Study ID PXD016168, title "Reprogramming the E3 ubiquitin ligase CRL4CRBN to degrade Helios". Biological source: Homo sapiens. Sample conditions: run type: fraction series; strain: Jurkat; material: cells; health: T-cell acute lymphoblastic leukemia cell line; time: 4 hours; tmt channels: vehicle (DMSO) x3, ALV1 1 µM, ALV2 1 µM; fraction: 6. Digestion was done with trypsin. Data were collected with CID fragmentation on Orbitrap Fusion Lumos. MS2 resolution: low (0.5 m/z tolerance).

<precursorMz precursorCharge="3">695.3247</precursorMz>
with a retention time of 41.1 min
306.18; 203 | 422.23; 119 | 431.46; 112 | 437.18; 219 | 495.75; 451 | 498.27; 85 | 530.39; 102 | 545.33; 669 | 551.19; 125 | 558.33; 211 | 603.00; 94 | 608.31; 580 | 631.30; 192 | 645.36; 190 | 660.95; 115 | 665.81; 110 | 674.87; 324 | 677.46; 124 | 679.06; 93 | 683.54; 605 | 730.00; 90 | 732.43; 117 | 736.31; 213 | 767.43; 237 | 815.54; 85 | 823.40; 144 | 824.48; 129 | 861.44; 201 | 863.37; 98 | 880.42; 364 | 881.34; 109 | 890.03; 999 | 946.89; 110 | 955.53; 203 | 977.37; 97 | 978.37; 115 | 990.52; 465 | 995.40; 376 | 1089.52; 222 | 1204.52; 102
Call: [+229.1629]-AGSISSEEVDGSQGNMMR 99%
Elemental formula: C79[13C]4H139N24[15N]O33S2
Calculated monoisotopic mass: 2082.9513 Da
Precursor mass error: +0.5 ppm
Explained intensity: 85%
Backbone bonds with an ion: 14 of 17
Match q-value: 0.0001
From protein: Biorientation of chromosomes in cell division protein 1-like 1 (BOD1L1, Q8NFC6)
Location: 1699-1716
Taxon: Homo sapiens
Precursor neutral mass: 2082.952 Da
Order not fixed by the main ion series: A1-I4
Assigned peaks:
306.18  y2
437.18  y3
495.75  b8(2+)
498.27  y9(2+)
530.39  a4
545.33  b9(2+)
551.19  y4
558.33  b4
603.00  b10(2+)
608.31  y5
631.30  b11(2+)
645.36  b5
665.81  b12-18(2+)
674.87  b12(2+)
730.00  b13-18(2+)
732.43  b6
736.31  y6
767.43  b14(2+)
815.54  b15-18(2+)
823.40  y7
861.44  b7
863.37  y8-17
880.42  y8
881.34  y8 13C
890.03  b16(2+)
955.53  b17(2+)
977.37  y9-18
978.37  y9-17
990.52  b8
995.40  y9
1089.52  b9
1204.52  b10